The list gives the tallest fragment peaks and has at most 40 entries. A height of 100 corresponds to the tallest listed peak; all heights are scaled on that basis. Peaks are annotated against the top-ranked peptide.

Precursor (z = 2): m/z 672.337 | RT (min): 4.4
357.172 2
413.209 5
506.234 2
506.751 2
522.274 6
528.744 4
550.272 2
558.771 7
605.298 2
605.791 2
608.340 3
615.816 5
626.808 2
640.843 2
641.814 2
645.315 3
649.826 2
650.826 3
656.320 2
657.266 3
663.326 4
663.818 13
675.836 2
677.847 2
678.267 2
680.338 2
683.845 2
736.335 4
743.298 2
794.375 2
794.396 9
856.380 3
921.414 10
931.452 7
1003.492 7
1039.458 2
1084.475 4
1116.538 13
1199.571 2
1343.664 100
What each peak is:
- 608.340: y_5
- 794.396: y_7 +AD
- 931.452: y_8 +H
- 1116.538: y_10 +NA
- 558.771: y_10²⁺
- 413.209: b_4
- 550.272: b_5 +H
- 736.335: b_7 +AD
- 921.414: b_9 +QG
- 1084.475: b_10 +Y
- 522.274: a_5
- 663.326: precursor-H2O²⁺
- 663.818: precursor-NH3²⁺
- 1343.664: precursor
Candidate sequences:
1. [Carbamidomethyl]-AVNAHADQGYIK | 70%
2. anything else | 30%
Neutral mass: 1342.659 Da

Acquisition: The sample is from Mus musculus. The study asks which proteins interact with or lie close to the radial spoke 3 protein CFAP91 in mouse testis and sperm. Testis lysates from wild-type mice and from Cfap91 knockout mice rescued with a CFAP91-BioID2-3xFLAG transgene were immunoprecipitated with anti-FLAG. Sperm from the same genotypes were biotin-labelled and streptavidin pull-downs were analysed by LC-MS/MS. Conditions of this sample: method: nanoLC-MS/MS, timsTOF Pro. Proteins were proteolysed with trypsin.